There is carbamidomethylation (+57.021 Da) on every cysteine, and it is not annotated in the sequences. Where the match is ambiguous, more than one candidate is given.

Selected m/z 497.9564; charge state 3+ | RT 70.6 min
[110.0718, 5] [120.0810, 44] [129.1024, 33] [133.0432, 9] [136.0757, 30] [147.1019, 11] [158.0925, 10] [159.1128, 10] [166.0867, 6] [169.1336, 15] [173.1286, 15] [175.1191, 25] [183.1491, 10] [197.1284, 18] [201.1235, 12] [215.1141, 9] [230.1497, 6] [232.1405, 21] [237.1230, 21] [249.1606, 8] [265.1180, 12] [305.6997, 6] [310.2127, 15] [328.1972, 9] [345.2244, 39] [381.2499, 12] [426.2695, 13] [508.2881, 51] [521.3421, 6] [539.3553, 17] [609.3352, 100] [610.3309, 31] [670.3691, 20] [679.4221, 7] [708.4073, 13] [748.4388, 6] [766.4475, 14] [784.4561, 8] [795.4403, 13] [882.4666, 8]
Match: KTPVLASSVTYIGR [confident, 99%]
Mods: none
Theoretical neutral mass: 1490.8457 Da
Intensity explained: 72%
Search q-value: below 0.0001
Taxon: Chlamydomonas reinhardtii
Measured neutral mass: 1490.847 Da
Residues whose order the peaks leave open: K1-T2, P3-V4
Matched peaks:
* 136.0757 = imm Y
* 158.0925 = y_1-NH3
* 169.1336 = internal-PV-CO
* 173.1286 = internal-VT-CO
* 175.1191 = y_1
* 197.1284 = internal-PV
* 201.1235 = internal-VT
* 215.1141 = y_2-NH3
* 230.1497 = b_2
* 232.1405 = y_2
* 237.1230 = internal-TY-CO
* 265.1180 = internal-TY
* 305.6997 = b_6++
* 310.2127 = internal-PVL
* 328.1972 = y_3-NH3
* 345.2244 = y_3
* 381.2499 = internal-PVLA
* 426.2695 = b_4
* 508.2881 = y_4
* 521.3421 = b_5-H2O
* 539.3553 = b_5
* 609.3352 = y_5
* 708.4073 = y_6
* 766.4475 = b_8-H2O
* 784.4561 = b_8
* 795.4403 = y_7
* 882.4666 = y_8

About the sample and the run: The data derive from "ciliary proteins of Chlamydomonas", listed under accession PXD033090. The sample is from Chlamydomonas reinhardtii. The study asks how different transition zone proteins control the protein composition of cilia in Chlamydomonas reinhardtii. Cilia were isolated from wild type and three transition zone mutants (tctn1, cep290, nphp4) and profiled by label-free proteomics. Recorded for this sample: strain: 21gr (CC-1690, mt+); genotype: wild type; material: cilia. Digestion was done with trypsin. Instrument and fragmentation method: Q Exactive HF, HCD.